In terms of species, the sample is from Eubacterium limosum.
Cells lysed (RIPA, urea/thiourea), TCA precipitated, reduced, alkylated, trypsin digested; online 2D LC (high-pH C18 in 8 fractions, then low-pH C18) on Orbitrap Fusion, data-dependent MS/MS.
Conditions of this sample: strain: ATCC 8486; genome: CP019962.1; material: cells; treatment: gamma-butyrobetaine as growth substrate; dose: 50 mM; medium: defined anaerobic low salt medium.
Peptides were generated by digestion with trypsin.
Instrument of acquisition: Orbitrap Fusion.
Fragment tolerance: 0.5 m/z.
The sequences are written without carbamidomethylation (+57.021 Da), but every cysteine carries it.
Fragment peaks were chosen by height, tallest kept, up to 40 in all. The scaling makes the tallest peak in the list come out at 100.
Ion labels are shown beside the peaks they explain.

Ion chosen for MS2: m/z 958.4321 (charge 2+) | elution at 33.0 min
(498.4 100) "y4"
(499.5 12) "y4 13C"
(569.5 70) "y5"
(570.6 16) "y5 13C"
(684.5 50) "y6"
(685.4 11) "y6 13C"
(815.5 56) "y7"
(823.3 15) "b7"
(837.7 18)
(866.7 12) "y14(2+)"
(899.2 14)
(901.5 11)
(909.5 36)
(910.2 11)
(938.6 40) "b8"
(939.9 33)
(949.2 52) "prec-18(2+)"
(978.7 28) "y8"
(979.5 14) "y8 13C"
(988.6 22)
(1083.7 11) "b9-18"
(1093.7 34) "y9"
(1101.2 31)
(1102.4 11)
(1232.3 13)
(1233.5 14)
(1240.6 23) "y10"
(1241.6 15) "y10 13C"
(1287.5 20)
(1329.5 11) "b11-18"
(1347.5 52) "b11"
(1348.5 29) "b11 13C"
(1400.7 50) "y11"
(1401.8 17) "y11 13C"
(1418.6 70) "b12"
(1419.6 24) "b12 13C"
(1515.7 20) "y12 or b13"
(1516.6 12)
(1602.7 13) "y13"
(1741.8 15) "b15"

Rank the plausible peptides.
IAESDCFDYMDAPIIR
Conf.: confident, 99%

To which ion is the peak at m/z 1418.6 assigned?
m/z 1418.6 corresponds to b12, i.e. the first 12 residues (IAESDCFDYMDA), charge 1+.

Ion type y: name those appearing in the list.
y4, y5, y6, y7, y8, y9, y10, y11, y13 and y14.

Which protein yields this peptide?
Alpha-ketoacid dehydrogenase subunit beta (B2M23_13205, A0AAC9W409), residues 279 to 294; the same sequence is also encoded elsewhere (other genes: 1).

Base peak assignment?
m/z 498.4 is due to y4, that is, the last 4 residues (PIIR), charge 1+.